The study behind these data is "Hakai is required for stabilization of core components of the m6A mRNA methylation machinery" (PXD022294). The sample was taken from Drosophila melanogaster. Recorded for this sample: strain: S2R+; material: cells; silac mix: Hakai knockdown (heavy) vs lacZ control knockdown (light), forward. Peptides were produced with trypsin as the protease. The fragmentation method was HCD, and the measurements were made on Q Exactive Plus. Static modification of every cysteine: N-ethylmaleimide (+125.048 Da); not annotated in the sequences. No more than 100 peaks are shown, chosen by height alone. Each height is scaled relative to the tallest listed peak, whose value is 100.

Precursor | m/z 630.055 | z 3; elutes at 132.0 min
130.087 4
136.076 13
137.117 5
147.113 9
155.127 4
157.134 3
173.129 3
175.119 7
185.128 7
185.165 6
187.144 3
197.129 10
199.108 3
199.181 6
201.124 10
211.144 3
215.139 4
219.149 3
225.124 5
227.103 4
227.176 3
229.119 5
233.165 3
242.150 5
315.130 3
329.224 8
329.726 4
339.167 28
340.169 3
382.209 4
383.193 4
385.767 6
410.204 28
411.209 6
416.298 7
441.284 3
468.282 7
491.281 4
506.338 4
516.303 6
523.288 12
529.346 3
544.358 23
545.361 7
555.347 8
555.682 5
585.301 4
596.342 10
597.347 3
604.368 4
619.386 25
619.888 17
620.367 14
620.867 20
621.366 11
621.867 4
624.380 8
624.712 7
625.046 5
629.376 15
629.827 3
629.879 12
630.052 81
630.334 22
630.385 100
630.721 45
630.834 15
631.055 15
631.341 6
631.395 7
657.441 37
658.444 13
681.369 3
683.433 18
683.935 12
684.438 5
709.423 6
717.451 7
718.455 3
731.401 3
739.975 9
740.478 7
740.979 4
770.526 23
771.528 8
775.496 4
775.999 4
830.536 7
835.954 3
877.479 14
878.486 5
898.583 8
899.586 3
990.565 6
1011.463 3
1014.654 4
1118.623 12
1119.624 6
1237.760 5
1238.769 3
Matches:
#1 (-17.03)-QINALKPELQILQLRK, almost certain, 99%
PTMs: cyclisation to pyroglutamate on the N-terminus
Chemical formula: C86H150N24O23
Theoretical neutral mass: 1887.1306 Da
Explained intensity: 72%
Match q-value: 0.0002
Protein: LD42724p (Pi3K21B, O18683)
Position in protein: 276-291
Protein's organism: Drosophila melanogaster
Precursor neutral mass: 1887.143 Da
Order not fixed by the main ion series: Q1-I2, P7-E8, L14-R15
Annotated peaks: y1-NH3 at 130.087 | y1 at 147.113 | int(AL-CO) at 157.134 | int(AL) at 185.128 | a2 at 197.129 | int(PE-CO) at 199.108 | int(IL-CO) at 199.181 | b2 at 225.124 | int(PE) at 227.103 | int(IL) at 227.176 | int(LQ) at 242.150 | y5^2 at 329.224 | y5^2 iso1 at 329.726 | b3 at 339.167 | b3 iso1 at 340.169 | a4 at 382.209 | y6^2 at 385.767 | b4 at 410.204 | b4 iso1 at 411.209 | y3 at 416.298 | y7-NH3^2 at 441.284 | int(LKPE) at 468.282 | y8^2 at 506.338 | b5 at 523.288 | y4 at 544.358 | y4 iso1 at 545.361 | y14^3 at 555.347 | y14^3 iso1 at 555.682 | y10^2 at 619.386 | y10^2 iso1 at 619.888 | precursor-NH3^3 at 624.380 | precursor-NH3^3 iso1 at 624.712 | precursor-NH3^3 iso2 at 625.046 | precursor^3 at 630.052 | precursor^3 iso1 at 630.385 | precursor^3 iso2 at 630.721 | precursor^3 iso3 at 631.055 | y5 at 657.441 | y5 iso1 at 658.444 | y11^2 at 683.433 | y11^2 iso1 at 683.935 | y11^2 iso2 at 684.438 | y12^2 at 739.975 | y12^2 iso1 at 740.478 | y12^2 iso2 at 740.979 | y6 at 770.526 | y6 iso1 at 771.528 | y13^2 at 775.496 | y13^2 iso1 at 775.999 | b8 at 877.479 | b8 iso1 at 878.486 | y7 at 898.583 | y7 iso1 at 899.586 | b9 at 990.565 | b10 at 1118.623 | b10 iso1 at 1119.624 | y10 at 1237.760 | y10 iso1 at 1238.769